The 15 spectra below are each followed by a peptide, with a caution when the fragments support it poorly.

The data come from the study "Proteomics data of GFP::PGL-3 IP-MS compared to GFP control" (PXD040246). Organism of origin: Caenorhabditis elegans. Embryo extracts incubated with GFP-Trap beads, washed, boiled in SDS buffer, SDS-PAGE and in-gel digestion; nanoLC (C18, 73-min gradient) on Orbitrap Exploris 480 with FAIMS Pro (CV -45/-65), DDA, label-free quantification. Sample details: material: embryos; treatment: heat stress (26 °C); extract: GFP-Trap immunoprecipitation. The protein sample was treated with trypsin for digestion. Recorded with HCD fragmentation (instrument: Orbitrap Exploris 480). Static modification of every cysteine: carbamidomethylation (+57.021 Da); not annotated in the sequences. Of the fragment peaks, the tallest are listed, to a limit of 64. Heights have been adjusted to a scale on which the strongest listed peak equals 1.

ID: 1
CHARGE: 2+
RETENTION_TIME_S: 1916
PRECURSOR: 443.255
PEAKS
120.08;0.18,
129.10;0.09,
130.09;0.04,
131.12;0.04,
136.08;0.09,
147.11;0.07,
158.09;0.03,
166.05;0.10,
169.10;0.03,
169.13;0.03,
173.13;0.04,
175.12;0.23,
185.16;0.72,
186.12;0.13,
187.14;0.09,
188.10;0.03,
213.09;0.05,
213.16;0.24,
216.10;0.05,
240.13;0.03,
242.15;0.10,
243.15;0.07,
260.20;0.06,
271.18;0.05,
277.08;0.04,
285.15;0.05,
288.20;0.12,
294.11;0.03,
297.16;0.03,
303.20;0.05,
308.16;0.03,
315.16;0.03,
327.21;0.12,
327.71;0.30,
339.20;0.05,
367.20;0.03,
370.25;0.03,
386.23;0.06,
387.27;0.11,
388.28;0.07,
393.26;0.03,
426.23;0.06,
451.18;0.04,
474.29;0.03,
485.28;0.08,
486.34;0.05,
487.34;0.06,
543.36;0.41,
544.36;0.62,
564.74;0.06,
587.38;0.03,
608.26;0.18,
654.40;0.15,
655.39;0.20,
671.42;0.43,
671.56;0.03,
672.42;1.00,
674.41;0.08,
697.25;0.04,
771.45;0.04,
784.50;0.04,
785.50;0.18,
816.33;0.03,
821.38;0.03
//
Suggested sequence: NPSIDVLK (0.90)
Modifications: none; Molecular formula: C39H68N10O13; Residues whose order the peaks leave open: D5-V6
Peaks accounted for: 129.10 = y1-18; 130.09 = y1-17; 147.11 = y1; 260.20 = y2; 386.23 = y7^2; 474.29 = y4; 587.38 = y5; 674.41 = y6; 771.45 = y7

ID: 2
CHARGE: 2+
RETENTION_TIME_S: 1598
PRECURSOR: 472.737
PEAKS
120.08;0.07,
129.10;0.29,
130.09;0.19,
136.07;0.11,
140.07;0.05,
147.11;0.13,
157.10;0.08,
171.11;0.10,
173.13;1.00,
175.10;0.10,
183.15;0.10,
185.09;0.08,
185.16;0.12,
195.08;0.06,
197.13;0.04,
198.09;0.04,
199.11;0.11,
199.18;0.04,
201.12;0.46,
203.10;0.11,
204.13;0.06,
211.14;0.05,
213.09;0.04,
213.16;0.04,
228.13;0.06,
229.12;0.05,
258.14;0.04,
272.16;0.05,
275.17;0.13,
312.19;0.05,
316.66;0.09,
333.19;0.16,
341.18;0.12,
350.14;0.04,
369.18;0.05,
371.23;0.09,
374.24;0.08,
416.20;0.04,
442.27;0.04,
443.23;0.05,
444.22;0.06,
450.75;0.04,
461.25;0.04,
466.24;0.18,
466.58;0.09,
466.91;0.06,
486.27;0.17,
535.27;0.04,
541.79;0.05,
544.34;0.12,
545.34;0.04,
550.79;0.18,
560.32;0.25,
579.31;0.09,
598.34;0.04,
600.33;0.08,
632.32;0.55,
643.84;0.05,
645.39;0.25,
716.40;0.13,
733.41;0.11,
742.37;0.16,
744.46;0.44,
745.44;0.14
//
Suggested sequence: TTYGEFVK (0.45); or something else (0.55)
Peaks accounted for: 120.08 = immonium F; 129.10 = y1-18; 130.09 = y1-17; 136.07 = immonium Y; 147.11 = y1; 185.09 = b2-18; 203.10 = b2; 579.31 = y5; 742.37 = y6

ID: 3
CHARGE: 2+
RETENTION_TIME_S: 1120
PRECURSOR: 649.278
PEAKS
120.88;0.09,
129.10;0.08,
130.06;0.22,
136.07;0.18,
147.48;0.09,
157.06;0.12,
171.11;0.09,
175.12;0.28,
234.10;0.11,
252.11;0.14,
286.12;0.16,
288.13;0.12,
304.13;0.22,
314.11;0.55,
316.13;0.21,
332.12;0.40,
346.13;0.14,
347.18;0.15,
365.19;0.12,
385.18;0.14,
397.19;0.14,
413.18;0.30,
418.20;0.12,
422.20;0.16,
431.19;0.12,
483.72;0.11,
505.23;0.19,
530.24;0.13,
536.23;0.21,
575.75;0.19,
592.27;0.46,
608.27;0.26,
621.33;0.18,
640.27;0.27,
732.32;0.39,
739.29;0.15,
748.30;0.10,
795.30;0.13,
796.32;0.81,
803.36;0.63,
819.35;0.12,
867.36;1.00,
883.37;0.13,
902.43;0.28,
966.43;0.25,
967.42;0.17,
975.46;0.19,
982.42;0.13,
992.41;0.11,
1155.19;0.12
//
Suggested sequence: unidentified

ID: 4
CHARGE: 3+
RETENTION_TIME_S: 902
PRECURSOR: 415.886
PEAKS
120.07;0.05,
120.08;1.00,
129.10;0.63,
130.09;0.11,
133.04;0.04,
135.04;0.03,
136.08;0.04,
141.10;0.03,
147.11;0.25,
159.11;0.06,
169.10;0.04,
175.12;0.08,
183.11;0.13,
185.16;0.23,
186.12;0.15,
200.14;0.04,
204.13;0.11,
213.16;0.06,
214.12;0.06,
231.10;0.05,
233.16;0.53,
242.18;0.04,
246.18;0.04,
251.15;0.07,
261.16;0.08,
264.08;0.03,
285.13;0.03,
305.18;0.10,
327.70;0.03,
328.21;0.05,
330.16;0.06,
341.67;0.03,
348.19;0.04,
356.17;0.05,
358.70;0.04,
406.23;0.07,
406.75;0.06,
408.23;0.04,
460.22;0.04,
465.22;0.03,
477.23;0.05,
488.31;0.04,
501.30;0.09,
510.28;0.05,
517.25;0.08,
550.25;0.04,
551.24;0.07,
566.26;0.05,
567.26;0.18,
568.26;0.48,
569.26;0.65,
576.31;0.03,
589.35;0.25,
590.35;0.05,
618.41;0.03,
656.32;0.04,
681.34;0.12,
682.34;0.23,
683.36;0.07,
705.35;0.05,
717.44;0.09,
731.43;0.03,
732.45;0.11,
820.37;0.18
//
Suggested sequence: LVNVDEDASKR (0.85); or something else (0.15)
Modifications: none; Molecular formula: C51H88N16O20; Residues whose order the peaks leave open: L1-V2, N3-V4, D7-K10
Peaks accounted for: 175.12 = y1; 185.16 = a2; 213.16 = b2; 517.25 = y9^2; 576.31 = y5; 705.35 = y6; 820.37 = y7

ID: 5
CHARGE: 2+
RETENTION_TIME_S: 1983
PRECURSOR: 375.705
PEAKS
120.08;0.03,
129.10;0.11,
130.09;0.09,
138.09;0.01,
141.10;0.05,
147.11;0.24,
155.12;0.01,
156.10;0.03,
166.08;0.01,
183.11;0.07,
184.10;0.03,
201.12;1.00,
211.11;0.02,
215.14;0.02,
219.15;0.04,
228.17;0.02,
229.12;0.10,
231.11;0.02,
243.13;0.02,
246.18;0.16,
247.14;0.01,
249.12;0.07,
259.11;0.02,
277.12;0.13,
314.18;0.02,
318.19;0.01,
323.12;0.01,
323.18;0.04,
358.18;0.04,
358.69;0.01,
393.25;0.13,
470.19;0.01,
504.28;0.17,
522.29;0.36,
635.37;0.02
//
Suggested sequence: not identified

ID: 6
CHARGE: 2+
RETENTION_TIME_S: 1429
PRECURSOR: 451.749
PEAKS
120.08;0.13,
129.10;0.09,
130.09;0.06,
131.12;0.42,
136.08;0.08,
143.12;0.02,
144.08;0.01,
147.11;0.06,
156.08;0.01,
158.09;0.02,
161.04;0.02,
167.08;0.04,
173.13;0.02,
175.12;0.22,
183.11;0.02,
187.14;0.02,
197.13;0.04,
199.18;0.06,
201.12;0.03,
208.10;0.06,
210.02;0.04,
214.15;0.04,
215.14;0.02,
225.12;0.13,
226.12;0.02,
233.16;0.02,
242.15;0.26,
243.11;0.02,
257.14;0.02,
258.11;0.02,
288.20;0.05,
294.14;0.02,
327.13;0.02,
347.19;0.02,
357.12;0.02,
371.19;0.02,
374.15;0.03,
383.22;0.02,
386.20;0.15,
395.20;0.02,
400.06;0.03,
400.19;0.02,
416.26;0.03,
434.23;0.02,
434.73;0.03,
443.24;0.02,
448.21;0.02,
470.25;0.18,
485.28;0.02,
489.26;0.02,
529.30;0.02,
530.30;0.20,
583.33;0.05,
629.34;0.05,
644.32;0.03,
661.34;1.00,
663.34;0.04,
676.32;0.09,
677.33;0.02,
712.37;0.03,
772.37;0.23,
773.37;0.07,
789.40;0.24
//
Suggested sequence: LQMNQLR (0.98)
Modifications: none; Molecular formula: C37H67N13O11S; Residues whose order the peaks leave open: none
Peaks accounted for: 158.09 = y1-17; 175.12 = y1; 214.15 = a2; 225.12 = b2-17; 242.15 = b2; 243.11 = NQ internal; 257.14 = y4-17^2; 288.20 = y2; 374.15 = QMN internal; 395.20 = y6^2; 416.26 = y3; 530.30 = y4; 644.32 = y5-17; 661.34 = y5; 772.37 = y6-17; 789.40 = y6

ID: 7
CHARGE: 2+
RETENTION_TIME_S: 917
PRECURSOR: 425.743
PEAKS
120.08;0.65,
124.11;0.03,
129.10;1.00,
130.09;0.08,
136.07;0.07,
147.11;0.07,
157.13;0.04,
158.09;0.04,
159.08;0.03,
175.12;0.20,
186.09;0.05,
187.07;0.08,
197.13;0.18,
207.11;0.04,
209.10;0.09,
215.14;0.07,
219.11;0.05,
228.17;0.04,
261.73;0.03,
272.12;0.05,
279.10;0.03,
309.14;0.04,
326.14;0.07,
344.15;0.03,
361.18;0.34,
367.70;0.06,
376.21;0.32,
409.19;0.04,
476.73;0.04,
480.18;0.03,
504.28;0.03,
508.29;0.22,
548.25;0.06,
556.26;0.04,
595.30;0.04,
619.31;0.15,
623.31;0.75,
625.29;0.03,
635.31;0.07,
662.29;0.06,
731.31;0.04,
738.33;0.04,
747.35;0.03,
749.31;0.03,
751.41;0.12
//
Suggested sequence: unknown

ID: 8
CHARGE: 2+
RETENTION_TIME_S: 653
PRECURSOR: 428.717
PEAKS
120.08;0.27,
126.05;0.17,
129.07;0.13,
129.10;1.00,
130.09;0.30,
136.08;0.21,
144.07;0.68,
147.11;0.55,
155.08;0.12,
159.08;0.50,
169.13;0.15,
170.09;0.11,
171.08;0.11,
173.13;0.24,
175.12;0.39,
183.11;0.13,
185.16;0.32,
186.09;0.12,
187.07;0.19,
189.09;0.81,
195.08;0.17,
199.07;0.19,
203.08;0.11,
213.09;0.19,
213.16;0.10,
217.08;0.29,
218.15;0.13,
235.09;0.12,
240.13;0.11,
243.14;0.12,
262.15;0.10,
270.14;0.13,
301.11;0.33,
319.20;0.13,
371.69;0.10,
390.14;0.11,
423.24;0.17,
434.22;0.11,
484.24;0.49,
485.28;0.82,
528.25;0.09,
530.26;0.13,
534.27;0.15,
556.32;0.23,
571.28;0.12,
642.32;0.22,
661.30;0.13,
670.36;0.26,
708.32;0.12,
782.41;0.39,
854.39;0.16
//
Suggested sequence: DANAPGGVR (0.55); or something else (0.45)
Peaks accounted for: 159.08 = a2; 175.12 = y1; 187.07 = b2; 243.14 = y5^2; 301.11 = b3; 485.28 = y5; 556.32 = y6; 670.36 = y7

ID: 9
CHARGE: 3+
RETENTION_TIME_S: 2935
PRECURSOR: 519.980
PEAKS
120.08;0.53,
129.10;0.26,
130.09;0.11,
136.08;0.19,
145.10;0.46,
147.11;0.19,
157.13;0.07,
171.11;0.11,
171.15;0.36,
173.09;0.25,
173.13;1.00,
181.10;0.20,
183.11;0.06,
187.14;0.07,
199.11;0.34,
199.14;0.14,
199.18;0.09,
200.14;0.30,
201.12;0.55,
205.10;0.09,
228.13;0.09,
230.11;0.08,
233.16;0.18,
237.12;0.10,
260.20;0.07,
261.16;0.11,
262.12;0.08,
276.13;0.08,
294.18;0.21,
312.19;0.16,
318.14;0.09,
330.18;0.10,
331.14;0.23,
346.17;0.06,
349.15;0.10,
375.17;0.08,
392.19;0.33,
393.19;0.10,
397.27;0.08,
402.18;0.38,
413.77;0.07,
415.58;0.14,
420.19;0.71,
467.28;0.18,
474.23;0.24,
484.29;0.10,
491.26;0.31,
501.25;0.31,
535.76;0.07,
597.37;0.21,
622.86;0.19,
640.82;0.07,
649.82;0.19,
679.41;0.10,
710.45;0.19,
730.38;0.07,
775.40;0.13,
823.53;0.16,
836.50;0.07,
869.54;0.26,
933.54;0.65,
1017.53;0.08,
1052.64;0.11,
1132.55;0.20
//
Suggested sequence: SILPTIPTSLM[Oxidation]LKK (0.85); or something else (0.15)
Modifications: oxidation on M11; Molecular formula: C71H128N16O20S; Residues whose order the peaks leave open: S1-I2, P4-I6, P7-K13
Peaks accounted for: 129.10 = y1-18; 130.09 = y1-17; 147.11 = y1; 173.13 = a2; 183.11 = b2-18; 201.12 = b2; 294.18 = LPT-18 internal; 312.19 = LPT internal; 415.58 = y11^3; 467.28 = y8^2; 622.86 = y11^2; 679.41 = y12^2; 869.54 = y8-64; 933.54 = y8

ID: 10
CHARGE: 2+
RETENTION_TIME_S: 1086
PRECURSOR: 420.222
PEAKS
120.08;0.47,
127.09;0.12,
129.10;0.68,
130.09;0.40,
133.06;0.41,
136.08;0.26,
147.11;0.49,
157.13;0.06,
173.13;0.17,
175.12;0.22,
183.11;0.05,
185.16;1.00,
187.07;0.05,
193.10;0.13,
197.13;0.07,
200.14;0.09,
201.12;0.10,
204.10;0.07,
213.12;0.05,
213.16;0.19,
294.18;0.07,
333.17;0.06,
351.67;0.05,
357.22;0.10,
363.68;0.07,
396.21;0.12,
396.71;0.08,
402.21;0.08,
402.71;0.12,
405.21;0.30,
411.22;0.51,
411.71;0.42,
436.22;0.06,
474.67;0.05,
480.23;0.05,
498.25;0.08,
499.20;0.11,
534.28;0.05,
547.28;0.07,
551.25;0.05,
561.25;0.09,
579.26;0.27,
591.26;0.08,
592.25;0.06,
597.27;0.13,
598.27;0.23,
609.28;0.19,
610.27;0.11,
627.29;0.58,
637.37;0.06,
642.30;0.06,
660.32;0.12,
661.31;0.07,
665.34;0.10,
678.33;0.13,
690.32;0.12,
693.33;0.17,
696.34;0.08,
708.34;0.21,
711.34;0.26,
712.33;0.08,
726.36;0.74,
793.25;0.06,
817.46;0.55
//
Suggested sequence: not identified

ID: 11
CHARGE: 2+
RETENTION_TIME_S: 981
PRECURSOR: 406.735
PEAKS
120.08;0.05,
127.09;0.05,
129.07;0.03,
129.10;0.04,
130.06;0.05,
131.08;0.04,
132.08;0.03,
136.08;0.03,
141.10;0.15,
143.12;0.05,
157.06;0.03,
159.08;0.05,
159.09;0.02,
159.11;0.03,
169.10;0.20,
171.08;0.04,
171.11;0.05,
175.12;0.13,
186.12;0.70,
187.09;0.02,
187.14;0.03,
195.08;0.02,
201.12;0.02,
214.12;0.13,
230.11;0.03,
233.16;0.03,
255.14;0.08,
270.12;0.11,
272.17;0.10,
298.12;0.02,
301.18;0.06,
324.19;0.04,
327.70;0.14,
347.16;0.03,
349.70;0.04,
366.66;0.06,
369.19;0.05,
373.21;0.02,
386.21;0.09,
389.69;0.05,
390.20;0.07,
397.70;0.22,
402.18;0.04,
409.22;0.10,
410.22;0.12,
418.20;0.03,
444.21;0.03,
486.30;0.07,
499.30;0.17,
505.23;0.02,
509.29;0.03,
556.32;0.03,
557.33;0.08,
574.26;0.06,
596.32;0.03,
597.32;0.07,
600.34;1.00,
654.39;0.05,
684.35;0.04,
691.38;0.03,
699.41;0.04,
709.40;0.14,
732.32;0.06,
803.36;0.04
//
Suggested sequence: SAPAITPR (0.90)
Modifications: none; Molecular formula: C35H61N11O11; Residues whose order the peaks leave open: S1-A2
Peaks accounted for: 131.08 = a2; 159.08 = b2; 175.12 = y1; 255.14 = y2-17; 272.17 = y2; 327.70 = y6^2; 373.21 = y3; 486.30 = y4; 557.33 = y5; 654.39 = y6

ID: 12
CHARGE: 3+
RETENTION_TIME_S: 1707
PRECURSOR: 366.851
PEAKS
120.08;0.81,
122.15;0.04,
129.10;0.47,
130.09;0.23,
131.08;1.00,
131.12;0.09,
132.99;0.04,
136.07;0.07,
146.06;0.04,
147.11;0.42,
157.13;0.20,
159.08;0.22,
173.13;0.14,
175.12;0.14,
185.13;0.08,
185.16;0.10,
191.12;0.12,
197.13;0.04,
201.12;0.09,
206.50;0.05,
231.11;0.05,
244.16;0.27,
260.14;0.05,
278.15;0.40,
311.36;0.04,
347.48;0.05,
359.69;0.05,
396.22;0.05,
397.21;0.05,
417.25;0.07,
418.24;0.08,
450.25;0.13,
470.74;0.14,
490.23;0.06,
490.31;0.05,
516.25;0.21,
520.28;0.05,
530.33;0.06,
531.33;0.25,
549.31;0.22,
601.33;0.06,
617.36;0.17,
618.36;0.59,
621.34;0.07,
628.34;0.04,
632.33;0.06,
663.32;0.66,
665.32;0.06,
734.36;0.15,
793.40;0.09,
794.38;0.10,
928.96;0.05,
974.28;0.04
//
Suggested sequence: SAFFRPDMK (0.90)
Modifications: none; Molecular formula: C50H75N13O13S; Residues whose order the peaks leave open: S1-A2, F4-R5, P6-D7
Peaks accounted for: 120.08 = immonium F; 129.10 = y1-18; 130.09 = y1-17; 131.08 = a2; 147.11 = y1; 159.08 = b2; 260.14 = y2-18; 278.15 = y2; 397.21 = y6^2; 470.74 = y7^2; 490.23 = y4; 516.25 = FRPD internal; 793.40 = y6

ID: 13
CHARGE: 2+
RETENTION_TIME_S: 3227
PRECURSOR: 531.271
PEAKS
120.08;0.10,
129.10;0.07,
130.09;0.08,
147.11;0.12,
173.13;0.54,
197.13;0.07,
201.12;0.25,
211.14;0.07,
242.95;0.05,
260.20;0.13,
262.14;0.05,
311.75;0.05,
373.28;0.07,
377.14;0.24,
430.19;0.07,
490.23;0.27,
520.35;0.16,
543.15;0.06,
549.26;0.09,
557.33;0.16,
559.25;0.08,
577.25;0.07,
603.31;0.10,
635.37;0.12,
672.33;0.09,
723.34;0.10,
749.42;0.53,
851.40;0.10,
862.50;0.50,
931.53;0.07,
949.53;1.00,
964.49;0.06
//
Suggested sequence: no peptide assigned

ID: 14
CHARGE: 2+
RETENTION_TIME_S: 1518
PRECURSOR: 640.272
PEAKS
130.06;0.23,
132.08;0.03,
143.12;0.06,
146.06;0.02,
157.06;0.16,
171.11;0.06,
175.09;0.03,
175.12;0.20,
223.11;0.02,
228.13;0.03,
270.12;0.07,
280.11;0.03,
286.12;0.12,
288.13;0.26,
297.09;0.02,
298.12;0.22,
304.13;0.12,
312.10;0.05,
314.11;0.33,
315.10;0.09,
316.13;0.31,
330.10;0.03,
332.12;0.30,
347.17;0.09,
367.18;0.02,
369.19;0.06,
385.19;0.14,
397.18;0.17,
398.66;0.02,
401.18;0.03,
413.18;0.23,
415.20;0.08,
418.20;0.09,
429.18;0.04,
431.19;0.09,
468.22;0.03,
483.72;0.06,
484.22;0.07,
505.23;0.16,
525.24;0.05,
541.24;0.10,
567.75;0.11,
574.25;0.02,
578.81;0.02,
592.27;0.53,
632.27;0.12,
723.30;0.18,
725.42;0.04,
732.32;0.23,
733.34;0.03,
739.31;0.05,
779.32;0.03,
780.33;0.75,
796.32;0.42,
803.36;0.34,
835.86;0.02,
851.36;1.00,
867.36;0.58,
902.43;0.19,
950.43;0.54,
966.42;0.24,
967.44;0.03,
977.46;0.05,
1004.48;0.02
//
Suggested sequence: unknown

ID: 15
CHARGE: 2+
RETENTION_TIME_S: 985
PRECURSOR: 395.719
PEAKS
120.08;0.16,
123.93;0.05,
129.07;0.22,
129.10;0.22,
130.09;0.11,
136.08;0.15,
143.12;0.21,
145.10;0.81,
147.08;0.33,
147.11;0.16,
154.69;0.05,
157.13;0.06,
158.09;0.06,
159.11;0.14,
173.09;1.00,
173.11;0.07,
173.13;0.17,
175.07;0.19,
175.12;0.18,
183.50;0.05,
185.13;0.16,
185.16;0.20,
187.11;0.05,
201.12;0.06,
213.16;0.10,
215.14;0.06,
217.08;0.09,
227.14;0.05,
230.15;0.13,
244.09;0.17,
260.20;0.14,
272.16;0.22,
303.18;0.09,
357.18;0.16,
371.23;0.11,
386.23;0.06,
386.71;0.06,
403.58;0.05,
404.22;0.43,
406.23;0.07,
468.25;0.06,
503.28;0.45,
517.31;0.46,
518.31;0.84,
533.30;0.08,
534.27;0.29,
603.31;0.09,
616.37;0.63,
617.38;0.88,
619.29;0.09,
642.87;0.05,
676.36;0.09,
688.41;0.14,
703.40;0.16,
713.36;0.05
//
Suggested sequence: SSIDQIK (0.85); or something else (0.15)
Modifications: none; Molecular formula: C33H59N9O13; Residues whose order the peaks leave open: D4-Q5
Peaks accounted for: 129.10 = y1-18; 130.09 = y1-17; 147.08 = a2; 147.11 = y1; 175.07 = b2; 260.20 = y2; 357.18 = IDQ internal; 371.23 = y3-17; 386.71 = p-18^2; 503.28 = y4; 616.37 = y5; 703.40 = y6